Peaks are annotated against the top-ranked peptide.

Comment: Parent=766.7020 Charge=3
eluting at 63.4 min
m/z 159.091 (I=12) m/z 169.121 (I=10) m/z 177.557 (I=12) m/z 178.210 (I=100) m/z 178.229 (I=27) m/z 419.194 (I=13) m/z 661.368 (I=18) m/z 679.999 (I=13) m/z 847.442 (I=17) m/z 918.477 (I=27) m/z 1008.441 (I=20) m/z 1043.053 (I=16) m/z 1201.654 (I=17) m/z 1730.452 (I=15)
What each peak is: y_5 = 661.368; y_6 = 847.442; y_7 = 918.477; b_9 = 1008.441; immonium W = 159.091
Plausible peptides: {"QEQAHDDAIWSVAWGTNK[+114.0429]K": 0.55}
Measured neutral mass: 2297.084 Da

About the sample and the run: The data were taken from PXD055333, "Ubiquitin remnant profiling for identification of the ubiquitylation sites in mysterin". Taxonomy: Homo sapiens. Conditions of this sample: strain: HEK293T; material: cells; genotype: mysterin RING finger mutant (H4014N) overexpression; extract: K-ε-GG ubiquitin remnant peptide enrichment. Enzyme: trypsin. Spectra were acquired by HCD fragmentation; the instrument was Orbitrap Fusion Lumos.